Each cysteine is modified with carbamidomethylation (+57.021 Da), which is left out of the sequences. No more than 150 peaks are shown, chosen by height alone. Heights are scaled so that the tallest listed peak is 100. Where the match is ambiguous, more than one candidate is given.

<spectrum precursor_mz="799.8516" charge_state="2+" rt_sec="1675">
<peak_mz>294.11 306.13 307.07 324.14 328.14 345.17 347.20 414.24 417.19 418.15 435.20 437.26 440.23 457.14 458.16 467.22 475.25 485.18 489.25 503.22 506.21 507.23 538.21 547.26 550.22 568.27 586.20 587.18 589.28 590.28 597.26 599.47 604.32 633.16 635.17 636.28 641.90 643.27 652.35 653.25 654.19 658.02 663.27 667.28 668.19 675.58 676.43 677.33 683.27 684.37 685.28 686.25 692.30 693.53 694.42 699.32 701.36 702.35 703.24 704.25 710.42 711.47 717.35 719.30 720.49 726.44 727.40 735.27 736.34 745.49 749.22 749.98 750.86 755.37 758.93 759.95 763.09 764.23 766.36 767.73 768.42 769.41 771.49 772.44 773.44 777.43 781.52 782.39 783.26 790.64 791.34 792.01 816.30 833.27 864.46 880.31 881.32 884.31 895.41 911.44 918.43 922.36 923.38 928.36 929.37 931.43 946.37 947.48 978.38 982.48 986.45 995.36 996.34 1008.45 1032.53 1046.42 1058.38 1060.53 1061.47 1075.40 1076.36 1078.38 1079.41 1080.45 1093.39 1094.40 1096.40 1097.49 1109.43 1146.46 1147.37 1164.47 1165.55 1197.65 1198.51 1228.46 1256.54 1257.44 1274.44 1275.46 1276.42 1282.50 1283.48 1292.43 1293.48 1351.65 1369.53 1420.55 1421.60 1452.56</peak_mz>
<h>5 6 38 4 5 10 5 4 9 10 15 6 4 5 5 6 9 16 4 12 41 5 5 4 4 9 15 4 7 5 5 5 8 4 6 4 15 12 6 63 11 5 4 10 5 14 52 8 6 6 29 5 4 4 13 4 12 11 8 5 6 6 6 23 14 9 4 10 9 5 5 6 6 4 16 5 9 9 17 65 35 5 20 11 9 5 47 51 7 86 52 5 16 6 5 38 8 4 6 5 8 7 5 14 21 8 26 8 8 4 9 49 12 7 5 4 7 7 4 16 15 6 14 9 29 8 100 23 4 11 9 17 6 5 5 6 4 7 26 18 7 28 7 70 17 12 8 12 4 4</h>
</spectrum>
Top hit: TGASWTDNIM[+15.9949]AQKC (0.99)
Modifications: oxidation on M10
Theoretical neutral mass: 1597.6865 Da
Error: +1.4 ppm
Matched intensity: 56%
Bonds covered: 11 of 13
Specificity: one end was not made by the enzyme
Stretches of unproven order: T1-A3
Fragment assignments: y2 +KC 307.07, y3 +Q 435.20, y4 +A 506.21, y5 +M[+15.9949] 653.25, y6 +I 766.36, y7 +N 880.31, y8 +D 995.36, y9 +T 1096.40, y10 +W 1282.50, y10^2 641.90, y11 +S 1369.53, y11^2 685.28, b5 503.22, b6 +T 604.32, b7 +D 719.30, b8 +N 833.27, b9 +I 946.37, b10 +M[+15.9949] 1093.39, b11 +A 1164.47, b12 +Q 1292.43, b13 +K 1420.55, y3-H2O 417.19, y3-NH3 418.15, y5-H2O 635.17, y8-NH3 978.38, y9-H2O 1078.38, y9-NH3 1079.41, y11-H2O^2 676.43, b5-H2O 485.18, b6-H2O 586.20, b8-NH3 816.30, b9-H2O 928.36, b9-NH3 929.37, b10-H2O 1075.40, b11-H2O 1146.46, b12-H2O 1274.44, a5 475.25, prec-H2O^2 790.64, y4 M+1 507.23, b6-H2O M+1 587.18, y5 M+1 654.19, b7 M+1 720.49, y7 M+1 881.32, b9 M+1 947.48, y8 M+1 996.34, y9-NH3 M+1 1080.45, b10 M+1 1094.40, y9 M+1 1097.49, b11 M+1 1165.55, y10 M+1 1283.48, b12 M+1 1293.48, b13 M+1 1421.60

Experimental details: Sample conditions: run type: standard; material: synthetic tryptic peptide pool. The instrument in this experiment was Orbitrap Fusion ETD; ions were fragmented by CID. Low-resolution MS/MS; allow 0.5 m/z on fragment masses. Material: synthetic peptides.